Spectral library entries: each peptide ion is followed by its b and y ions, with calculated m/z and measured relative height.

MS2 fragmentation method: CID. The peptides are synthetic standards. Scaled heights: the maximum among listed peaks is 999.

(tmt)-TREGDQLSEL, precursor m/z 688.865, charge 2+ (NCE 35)
pk 331.218 20 <b1>
pk 348.177 30 <y3>
pk 394.709 979 <b5²⁺>
pk 458.738 290 <b6²⁺>
pk 461.261 10 <y4>
pk 487.319 60 <b2>
pk 515.280 300 <b7²⁺>
pk 523.759 20 <y9²⁺>
pk 558.796 330 <b8²⁺>
pk 589.319 130 <y5>
pk 616.362 80 <b3>
pk 623.317 999 <b9²⁺>
pk 673.383 40 <b4>
pk 788.410 799 <b5>
pk 916.469 90 <b6>
pk 1029.553 140 <b7>
pk 1046.511 30 <y9>
pk 1116.585 60 <b8>
pk 1245.627 20 <b9>

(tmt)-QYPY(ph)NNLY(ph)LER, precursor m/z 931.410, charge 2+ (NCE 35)
pk 304.162 30 <y2>
pk 358.229 539 <b1>
pk 417.246 70 <y3>
pk 444.205 10 <y6²⁺>
pk 521.292 909 <b2>
pk 618.345 20 <b3>
pk 660.275 120 <y4>
pk 671.267 20 <y9²⁺>
pk 773.359 100 <y5>
pk 861.375 70 <b4>
pk 887.402 200 <y6>
pk 975.417 80 <b5>
pk 1001.445 80 <y7>
pk 1089.460 70 <b6>
pk 1202.544 110 <b7>
pk 1244.475 190 <y8>
pk 1341.528 999 <y9>
pk 1445.574 70 <b8>
pk 1504.591 270 <y10>
pk 1558.658 40 <b9>
pk 1687.701 130 <b10>

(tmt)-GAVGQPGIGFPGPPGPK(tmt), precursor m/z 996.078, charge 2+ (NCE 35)
pk 287.192 10 <b1>
pk 358.229 60 <b2>
pk 376.276 40 <y1>
pk 457.297 110 <b3>
pk 473.328 110 <y2>
pk 513.303 10 <y8²⁺>
pk 514.319 90 <b4>
pk 530.350 100 <y3>
pk 626.866 20 <y11²⁺>
pk 627.403 140 <y4>
pk 642.377 559 <b5>
pk 675.393 80 <y12²⁺>
pk 724.456 370 <y5>
pk 739.430 10 <b6>
pk 767.933 10 <y14²⁺>
pk 781.477 90 <y6>
pk 796.451 80 <b7>
pk 817.467 10 <y15²⁺>
pk 878.530 999 <y7>
pk 909.536 250 <b8>
pk 966.557 150 <b9>
pk 1025.598 60 <y8>
pk 1082.620 260 <y9>
pk 1113.625 589 <b10>
pk 1195.704 30 <y10>
pk 1210.678 20 <b11>
pk 1252.725 20 <y11>
pk 1267.700 170 <b12>
pk 1349.778 559 <y12>
pk 1364.752 30 <b13>
pk 1461.805 10 <b14>
pk 1477.836 10 <y13>
pk 1518.827 50 <b15>
pk 1534.858 70 <y14>
pk 1615.879 20 <b16>
pk 1633.926 30 <y15>

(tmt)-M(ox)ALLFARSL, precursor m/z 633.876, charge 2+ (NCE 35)
pk 219.134 92 <y2>
pk 375.235 74 <y3>
pk 377.206 204 <b1>
pk 446.272 166 <y4>
pk 448.243 148 <b2>
pk 524.812 999 <b7²⁺>
pk 561.327 278 <b3>
pk 568.328 537 <b8²⁺>
pk 593.341 870 <y5>
pk 674.411 426 <b4>
pk 706.425 333 <y6>
pk 819.509 204 <y7>
pk 821.479 333 <b5>
pk 890.546 592 <y8>
pk 892.516 278 <b6>
pk 1048.617 166 <b7>